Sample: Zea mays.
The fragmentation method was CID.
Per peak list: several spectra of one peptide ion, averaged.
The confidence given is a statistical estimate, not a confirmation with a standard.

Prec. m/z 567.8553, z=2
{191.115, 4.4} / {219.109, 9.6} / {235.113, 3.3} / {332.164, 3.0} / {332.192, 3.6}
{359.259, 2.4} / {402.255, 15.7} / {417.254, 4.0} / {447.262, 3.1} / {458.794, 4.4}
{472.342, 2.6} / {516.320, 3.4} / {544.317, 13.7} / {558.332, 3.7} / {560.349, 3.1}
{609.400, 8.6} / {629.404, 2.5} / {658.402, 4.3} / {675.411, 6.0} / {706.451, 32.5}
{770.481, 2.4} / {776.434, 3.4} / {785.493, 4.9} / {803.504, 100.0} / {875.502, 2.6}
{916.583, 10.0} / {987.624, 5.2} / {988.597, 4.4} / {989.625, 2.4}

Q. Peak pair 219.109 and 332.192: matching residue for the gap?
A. The gap equals 113.083 and corresponds to leucine or isoleucine (L/I), which has a residue mass of 113.084.

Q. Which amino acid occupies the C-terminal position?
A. Lysine, written K.

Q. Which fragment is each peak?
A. 359.259 -> y3+, 472.342 -> y4+, 609.400 -> y5+, 706.451 -> y6+, 803.504 -> y7+, 402.255 -> y7++, 916.583 -> y8+, 458.794 -> y8++, 987.624 -> y9+, 219.109 -> b2+, 332.192 -> b3+, 776.434 -> b7+, 875.502 -> b8+, 191.115 -> a2+, 235.113 -> internal PH, 332.164 -> internal PPH, 447.262 -> internal PHLV, 544.317 -> internal PPHLV, 560.349 -> internal PHLVL

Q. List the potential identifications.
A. {"FALPPHLVLK": "confident"}

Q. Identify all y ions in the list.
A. y3, y4, y5, y6, y7, y8 and y9.

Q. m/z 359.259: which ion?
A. m/z: 359.259 | Ion: y3+ | Description: the last 3 residues (VLK), charge 1+